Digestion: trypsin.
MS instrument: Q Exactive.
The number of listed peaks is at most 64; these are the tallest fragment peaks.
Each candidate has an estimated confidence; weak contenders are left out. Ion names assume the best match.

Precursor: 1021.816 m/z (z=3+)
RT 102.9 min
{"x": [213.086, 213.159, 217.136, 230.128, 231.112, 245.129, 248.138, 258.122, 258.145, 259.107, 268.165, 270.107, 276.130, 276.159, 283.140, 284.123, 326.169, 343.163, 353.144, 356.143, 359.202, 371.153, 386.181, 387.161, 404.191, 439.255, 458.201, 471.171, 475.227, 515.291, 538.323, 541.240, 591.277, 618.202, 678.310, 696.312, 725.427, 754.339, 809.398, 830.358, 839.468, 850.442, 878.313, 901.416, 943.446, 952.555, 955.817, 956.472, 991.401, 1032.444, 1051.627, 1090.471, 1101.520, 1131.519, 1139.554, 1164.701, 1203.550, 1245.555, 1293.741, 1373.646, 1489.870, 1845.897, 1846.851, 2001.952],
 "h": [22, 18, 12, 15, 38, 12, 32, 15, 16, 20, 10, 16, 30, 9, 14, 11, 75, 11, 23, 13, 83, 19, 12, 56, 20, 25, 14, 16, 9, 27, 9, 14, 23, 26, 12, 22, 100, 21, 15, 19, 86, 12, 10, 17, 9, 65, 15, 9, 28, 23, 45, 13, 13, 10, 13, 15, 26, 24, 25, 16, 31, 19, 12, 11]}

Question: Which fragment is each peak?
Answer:
mz,ion
276.159,y(2) +EK
591.277,y(4) +WE
754.339,y(5) +Y
901.416,y(6) +F
1032.444,y(7) +M
1131.519,y(8) +V
1245.555,y(9) +N
1373.646,y(10) +K
2001.952,y(16)
276.130,b(2) +QF
404.191,b(3) +Q
475.227,b(4) +A
258.145,y(2)-H2O
258.122,b(2)-H2O
259.107,b(2)-NH3
386.181,b(3)-H2O
387.161,b(3)-NH3
458.201,b(4)-NH3
248.138,a(2)

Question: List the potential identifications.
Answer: QFQATATDAQGVETEIKNVMFYWEEK [secure, 99%]
Probable second peptide in the scan: VLPEEDM[Oxidation]PYLPDGTPVEIVLNPLGVPSR [z=3] - b(2) 213.159, y(3) 359.202, b(4) 439.255, y(5) 515.291, y(7) 725.427, b(7) 830.358, y(8) 839.468, y(9) 952.555, y(10) 1051.627, b(9) 1090.471, y(11) 1164.701, b(10) 1203.550, y(12) 1293.741, y(14) 1489.870